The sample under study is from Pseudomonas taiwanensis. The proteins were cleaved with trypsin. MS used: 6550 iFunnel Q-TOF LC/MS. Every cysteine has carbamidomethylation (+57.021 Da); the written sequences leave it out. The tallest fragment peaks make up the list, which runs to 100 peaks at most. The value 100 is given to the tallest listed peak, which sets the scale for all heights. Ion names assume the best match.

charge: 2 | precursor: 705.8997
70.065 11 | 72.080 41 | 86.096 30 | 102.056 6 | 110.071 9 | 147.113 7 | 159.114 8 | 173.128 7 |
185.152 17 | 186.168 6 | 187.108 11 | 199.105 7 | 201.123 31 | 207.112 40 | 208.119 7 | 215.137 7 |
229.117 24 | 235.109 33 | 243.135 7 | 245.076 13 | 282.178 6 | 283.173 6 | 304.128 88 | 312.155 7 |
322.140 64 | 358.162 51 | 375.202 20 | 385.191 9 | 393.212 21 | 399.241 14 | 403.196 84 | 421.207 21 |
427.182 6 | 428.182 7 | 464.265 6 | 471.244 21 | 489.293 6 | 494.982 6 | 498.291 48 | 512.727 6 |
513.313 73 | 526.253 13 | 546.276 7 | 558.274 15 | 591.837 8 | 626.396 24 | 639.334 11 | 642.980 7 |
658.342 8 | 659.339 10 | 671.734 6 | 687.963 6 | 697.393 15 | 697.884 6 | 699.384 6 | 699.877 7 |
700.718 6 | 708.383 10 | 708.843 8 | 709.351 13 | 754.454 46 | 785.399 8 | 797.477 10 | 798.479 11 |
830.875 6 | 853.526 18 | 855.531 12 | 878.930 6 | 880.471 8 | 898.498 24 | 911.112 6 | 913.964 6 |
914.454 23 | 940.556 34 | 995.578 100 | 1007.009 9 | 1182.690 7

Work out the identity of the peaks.
mz,ion
70.065,imm(P)
72.080,imm(V)
86.096,imm(L/I)
102.056,imm(E)
201.123,a2
229.117,b2
358.162,b3
471.244,b4
513.313,y4
558.274,b5
591.837,y10++
626.396,y5
639.334,b6-H2O
697.393,precursor-NH3++
754.454,y6
785.399,b7
853.526,y7
880.471,b8-H2O
898.498,b8
940.556,y8
1182.690,y10

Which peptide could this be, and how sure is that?
LDELSVQLPQLR - 99%

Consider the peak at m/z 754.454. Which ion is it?
You are looking at y6 at m/z 754.454, which corresponds to the last 6 residues (QLPQLR), charge 1+.

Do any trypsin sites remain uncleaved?
Count: 0.

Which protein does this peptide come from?
Fumarate/nitrate reduction transcriptional regulator Fnr (fnr, A0ABR6VBY0), residues 124 to 135.